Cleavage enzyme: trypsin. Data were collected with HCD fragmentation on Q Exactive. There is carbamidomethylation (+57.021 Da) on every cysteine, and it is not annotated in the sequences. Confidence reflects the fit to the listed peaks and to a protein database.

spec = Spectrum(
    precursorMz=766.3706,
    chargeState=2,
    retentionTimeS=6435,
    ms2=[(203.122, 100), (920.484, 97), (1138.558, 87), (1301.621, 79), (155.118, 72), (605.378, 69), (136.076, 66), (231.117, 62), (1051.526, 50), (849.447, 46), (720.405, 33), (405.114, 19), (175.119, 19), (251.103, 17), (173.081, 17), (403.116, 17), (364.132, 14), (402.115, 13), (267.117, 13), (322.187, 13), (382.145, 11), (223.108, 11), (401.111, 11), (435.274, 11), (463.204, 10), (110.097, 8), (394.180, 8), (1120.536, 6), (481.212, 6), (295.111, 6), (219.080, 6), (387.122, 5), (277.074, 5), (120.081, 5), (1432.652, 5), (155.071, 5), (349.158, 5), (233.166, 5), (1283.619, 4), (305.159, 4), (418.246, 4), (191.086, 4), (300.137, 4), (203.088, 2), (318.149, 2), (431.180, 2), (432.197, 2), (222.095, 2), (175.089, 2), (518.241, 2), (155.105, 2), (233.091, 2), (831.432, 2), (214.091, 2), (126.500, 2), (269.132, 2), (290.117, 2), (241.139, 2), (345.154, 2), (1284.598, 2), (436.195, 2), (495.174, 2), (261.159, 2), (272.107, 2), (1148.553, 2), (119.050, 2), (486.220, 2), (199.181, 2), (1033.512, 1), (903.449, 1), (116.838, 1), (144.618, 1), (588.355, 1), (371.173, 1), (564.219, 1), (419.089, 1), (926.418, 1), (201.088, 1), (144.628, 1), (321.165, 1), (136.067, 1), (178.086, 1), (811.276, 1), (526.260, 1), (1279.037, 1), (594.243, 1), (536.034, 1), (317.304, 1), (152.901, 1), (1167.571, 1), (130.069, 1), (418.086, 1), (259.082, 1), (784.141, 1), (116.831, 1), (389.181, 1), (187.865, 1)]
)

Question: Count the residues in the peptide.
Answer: 13 amino acid residues.

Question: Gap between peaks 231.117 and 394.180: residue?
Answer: Gap 163.063: tyrosine (Y), residue mass 163.063.

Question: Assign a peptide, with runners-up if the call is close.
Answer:
- VMYSMAEDGLLFR 99%

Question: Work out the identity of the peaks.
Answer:
F immonium: 120.081
Y immonium: 136.076
y1: 175.119
internal-SM-CO: 191.086
internal-AE: 201.088
a2: 203.122
internal-SM: 219.080
internal-YS-CO: 223.108
b2: 231.117
internal-YS-H2O: 233.091
internal-LF-CO: 233.166
internal-YS: 251.103
internal-LF: 261.159
internal-MY-CO: 267.117
internal-SMA-H2O: 272.107
internal-SMA: 290.117
internal-MY: 295.111
y2-NH3: 305.159
y2: 322.187
internal-MYS-H2O: 364.132
internal-MYS: 382.145
b3: 394.180
y3-NH3: 418.246
y3: 435.274
b4-H2O: 463.204
b4: 481.212
y5-NH3: 588.355
b5-H2O: 594.243
y5: 605.378
y6: 720.405
y7-H2O: 831.432
y7: 849.447
y8: 920.484
y9-H2O: 1033.512
y9: 1051.526
y10: 1138.558
y11-H2O: 1283.619
y11-NH3: 1284.598
y11: 1301.621
y12: 1432.652

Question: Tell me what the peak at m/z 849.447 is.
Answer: What appears at m/z 849.447 is y7, namely the last 7 residues (EDGLLFR), charge 1+.

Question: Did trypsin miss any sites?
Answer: It has none.